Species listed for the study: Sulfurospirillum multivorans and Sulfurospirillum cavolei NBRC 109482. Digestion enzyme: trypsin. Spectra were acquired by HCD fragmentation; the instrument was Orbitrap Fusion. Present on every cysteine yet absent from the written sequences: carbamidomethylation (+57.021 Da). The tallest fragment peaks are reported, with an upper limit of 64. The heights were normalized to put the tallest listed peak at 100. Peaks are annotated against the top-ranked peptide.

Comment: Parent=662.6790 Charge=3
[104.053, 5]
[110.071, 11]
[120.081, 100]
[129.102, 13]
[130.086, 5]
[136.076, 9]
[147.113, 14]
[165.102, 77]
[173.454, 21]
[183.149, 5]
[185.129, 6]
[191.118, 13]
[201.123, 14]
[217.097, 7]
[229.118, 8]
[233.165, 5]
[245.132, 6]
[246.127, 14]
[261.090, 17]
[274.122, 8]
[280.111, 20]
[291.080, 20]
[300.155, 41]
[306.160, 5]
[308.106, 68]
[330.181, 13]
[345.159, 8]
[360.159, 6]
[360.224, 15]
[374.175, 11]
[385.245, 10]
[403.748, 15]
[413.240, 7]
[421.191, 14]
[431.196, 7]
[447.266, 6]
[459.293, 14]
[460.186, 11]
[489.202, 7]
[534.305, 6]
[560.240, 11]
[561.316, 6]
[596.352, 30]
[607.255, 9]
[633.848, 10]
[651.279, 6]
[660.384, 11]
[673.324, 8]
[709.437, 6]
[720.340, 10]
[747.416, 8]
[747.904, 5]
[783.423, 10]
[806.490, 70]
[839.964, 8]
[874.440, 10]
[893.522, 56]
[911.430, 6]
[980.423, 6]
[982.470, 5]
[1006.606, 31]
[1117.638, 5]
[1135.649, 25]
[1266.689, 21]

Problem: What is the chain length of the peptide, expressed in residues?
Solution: Residues: 17.

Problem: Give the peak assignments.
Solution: 147.113 y1, 360.224 y3, 459.293 y4, 596.352 y5, 709.437 y6, 806.490 y7, 403.748 y7^2, 893.522 y8, 447.266 y8^2, 1006.606 y9, 1135.649 y10, 1266.689 y11, 633.848 y11^2, 747.904 y13^2, 783.423 y14^2, 839.964 y15^2, 308.106 b2, 421.191 b3, 607.255 b5, 720.340 b6, 980.423 b8, 129.102 y1-18, 130.086 y1-17, 1117.638 y10-18, 280.111 a2, 185.129 int LA, 201.123 int LS, 229.118 int DI, 245.132 int IM, 246.127 int CL-28, 261.090 int ME, 274.122 int CL, 300.155 int LAD, 345.159 int CLA, 360.159 int DIM, 374.175 int IME, 413.240 int LADI, 431.196 int ADIM, 460.186 int CLAD, 489.202 int DIME, 561.316 int PIHVN, 660.384 int PIHVNV, 104.053 imm(M), 110.071 imm(H), 120.081 imm(F)

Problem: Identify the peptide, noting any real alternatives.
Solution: FCLADIMELSPIHVNVK - 99%